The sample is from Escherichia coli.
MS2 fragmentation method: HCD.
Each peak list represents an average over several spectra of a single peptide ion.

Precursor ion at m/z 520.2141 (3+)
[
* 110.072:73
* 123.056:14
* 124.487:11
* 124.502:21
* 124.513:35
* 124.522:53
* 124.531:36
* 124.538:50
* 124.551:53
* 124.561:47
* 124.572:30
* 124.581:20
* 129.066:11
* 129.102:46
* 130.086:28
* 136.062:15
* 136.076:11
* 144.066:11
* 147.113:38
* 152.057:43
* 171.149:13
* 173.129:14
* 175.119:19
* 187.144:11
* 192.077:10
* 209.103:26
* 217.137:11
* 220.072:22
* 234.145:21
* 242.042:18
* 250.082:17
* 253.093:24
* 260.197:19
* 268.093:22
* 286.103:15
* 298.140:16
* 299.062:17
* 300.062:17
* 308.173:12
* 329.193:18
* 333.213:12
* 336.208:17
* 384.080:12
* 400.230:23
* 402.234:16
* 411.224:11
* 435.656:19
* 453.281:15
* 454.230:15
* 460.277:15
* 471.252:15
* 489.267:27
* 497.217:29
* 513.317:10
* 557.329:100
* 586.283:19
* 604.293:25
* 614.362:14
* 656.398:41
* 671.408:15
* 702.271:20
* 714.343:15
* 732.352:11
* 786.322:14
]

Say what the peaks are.
147.113 -> y1 +K, 234.145 -> y2 +S, 333.213 -> y3 +V, 702.271 -> y6 +DSS[Phospho], 497.217 -> b4, 786.322 -> b7 +MTG, 129.102 -> y1-H2O, 130.086 -> y1-NH3, 402.234 -> y4-H3PO4, 489.267 -> y5-H3PO4, 604.293 -> y6-H3PO4, 732.352 -> y8-H3PO4, 217.137 -> a2, 110.072 -> immonium H

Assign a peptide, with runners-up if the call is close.
MLHDMTGADSS[Phospho]VSK, fairly high; else MLHDMTGADS[Phospho]SVSK, very low
Localization is not certain.

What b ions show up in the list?
b4 and b7.